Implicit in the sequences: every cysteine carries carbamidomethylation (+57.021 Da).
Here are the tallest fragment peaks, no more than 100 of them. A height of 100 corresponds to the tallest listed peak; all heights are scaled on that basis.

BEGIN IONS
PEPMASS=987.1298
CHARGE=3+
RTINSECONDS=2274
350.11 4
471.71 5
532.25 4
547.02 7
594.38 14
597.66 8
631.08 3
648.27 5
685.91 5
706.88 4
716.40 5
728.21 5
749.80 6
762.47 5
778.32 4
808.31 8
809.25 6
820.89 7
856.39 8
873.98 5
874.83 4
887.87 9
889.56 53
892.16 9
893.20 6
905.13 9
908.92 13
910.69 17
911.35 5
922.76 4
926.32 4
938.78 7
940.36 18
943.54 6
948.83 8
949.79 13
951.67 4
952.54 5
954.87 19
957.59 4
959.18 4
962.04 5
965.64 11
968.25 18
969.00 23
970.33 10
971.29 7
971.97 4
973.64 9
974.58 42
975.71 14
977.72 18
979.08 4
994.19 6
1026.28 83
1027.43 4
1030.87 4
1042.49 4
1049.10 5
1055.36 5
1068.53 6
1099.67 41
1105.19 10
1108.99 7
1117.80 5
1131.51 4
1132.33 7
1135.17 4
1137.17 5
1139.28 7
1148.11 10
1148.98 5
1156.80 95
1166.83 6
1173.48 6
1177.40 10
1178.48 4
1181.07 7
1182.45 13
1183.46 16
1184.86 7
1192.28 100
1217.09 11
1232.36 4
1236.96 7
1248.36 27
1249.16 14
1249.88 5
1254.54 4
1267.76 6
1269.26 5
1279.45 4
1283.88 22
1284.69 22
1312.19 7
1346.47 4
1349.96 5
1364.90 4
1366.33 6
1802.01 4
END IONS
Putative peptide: NDYALANFDGTPTFEYADPNRAINNR
Certainty: 90%
Formula: C129H187N37O44
Theoretical neutral mass: 2958.3533 Da
Precursor error: +4.8 ppm
Intensity explained: 46%
Bonds covered: 11 of 25
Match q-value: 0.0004
Residues whose order the peaks leave open: N1-Y3, T13-N20, R21-R26
Ions assigned:
mz,ion
648.27,b_6
762.47,b_7
856.39,y_23^3
889.56,y_15^2
910.69,b_16^2 or y_24^3
940.36,y_16^2
968.25,y_17^2
1026.28,y_18^2
1099.67,y_19^2
1108.99,b_20^2
1156.80,y_20^2
1182.45,b_11
1183.46,y_21-NH3^2 or y_21-H2O^2
1192.28,y_21^2
1248.36,y_22^2
1279.45,b_12
1283.88,y_23^2

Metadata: The sample originates from Trichococcus patagoniensis. The sample: strain: DSM 18806T; material: cells; treatment: growth at 0 °C; extract: French press lysate, in-gel tryptic digest; fraction: gel slice b. The peptides result from digestion with trypsin. MS2 spectra: CID, acquired on LTQ Orbitrap. Fragment tolerance: 0.5 m/z.